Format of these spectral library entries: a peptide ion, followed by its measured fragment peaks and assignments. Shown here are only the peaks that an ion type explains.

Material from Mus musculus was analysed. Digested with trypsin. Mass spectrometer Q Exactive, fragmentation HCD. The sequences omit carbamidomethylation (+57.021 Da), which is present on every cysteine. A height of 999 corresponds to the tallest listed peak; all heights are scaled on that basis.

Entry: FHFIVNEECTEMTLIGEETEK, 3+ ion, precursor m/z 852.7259
120.081=63 [F immonium]
129.102=75 [y1-H2O]
130.086=55 [y1-NH3]
133.043=90 [C(cam) immonium]
147.113=108 [y1]
187.072=116 [GE internal]
187.144=82 [TL-CO internal]
203.102=42 [TE-CO internal]
213.088=73 [TE-H2O internal]
215.084=62 [MT-H2O internal]
215.139=39 [TL internal]
226.081=50 [NE-H2O internal]
231.098=164 [TE internal]
233.095=49 [MT internal]
241.082=52 [EE-H2O internal]
244.095=102 [NE internal]
257.138=65 [a2]
258.144=73 [y2-H2O]
259.092=55 [EE internal]
276.155=82 [y2]
285.134=440 [b2]
316.113=69 [GEE internal]
373.135=88 [NEE internal]
377.202=257 [y3]
417.160=42 [GEET internal]
432.203=439 [b3]
488.236=110 [y4-H2O]
506.245=162 [y4]
508.745=50 [b8^2]
517.288=57 [a4]
545.289=233 [b4]
616.361=50 [a5]
617.271=39 [y5-H2O]
635.288=137 [y5]
644.355=281 [b5]
674.293=80 [y6-H2O]
692.309=999 [y6]
758.399=150 [b6]
787.376=56 [y7-H2O]
805.393=695 [y7]
887.442=240 [b7]
918.480=290 [y8]
1001.512=48 [y9-H2O]
1016.479=214 [b8]
1019.526=289 [y9]
1150.565=190 [y10]
1259.546=43 [b10-H2O]
1279.610=77 [y11]
1380.650=47 [y12]
1389.580=42 [b11-NH3]
1406.595=104 [b11]
Conf.: secure, 99%

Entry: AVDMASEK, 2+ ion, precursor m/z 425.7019
129.102=553 [y1-H2O]
130.087=185 [y1-NH3]
141.066=102 [AS-H2O internal]
143.118=999 [a2]
147.113=347 [y1]
159.077=39 [AS internal]
171.113=178 [b2]
189.087=31 [SE-CO internal]
199.072=45 [SE-H2O internal]
217.082=30 [SE internal]
219.080=216 [DM-CO internal]
247.074=271 [DM internal]
258.144=189 [a3]
276.156=101 [y2]
286.140=34 [b3]
318.113=139 [DMA internal]
363.186=278 [y3]
416.210=28 [y4-H2O]
434.223=268 [y4]
565.264=189 [y5]
680.290=448 [y6]
779.363=30 [y7]
Conf.: secure, 99%

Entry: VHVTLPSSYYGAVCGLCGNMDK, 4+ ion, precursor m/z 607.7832
129.102=97 [y1-H2O]
130.086=48 [y1-NH3]
133.043=246 [C(cam) immonium]
136.076=999 [Y immonium]
147.113=92 [y1]
172.071=23 [GN internal]
185.092=38 [PS internal]
209.140=42 [a2]
218.060=123 [CG internal]
221.092=138 [YG internal]
228.135=87 [GAV internal]
237.134=275 [b2]
244.129=41 [y2-H2O]
262.139=119 [y2]
292.128=107 [YGA internal]
331.144=88 [AVC internal]
332.103=135 [CGN internal]
336.203=148 [b3]
402.222=43 [b8-H2O^2]
419.240=107 [b4-H2O]
437.249=87 [b4]
451.266=56 [HVTL internal]
507.221=40 [y4]
522.340=70 [a5]
532.324=243 [b5-H2O]
550.335=355 [b5]
564.245=207 [y5]
707.249=56 [y6-NH3]
724.275=380 [y6]
803.450=78 [b8-H2O]
821.454=76 [b8]
837.362=67 [y7]
894.380=217 [y8]
966.507=73 [b9-H2O]
984.513=59 [b9]
1037.379=45 [y9-NH3]
1054.405=130 [y9]
1275.631=23 [b12]
Conf.: secure, 99%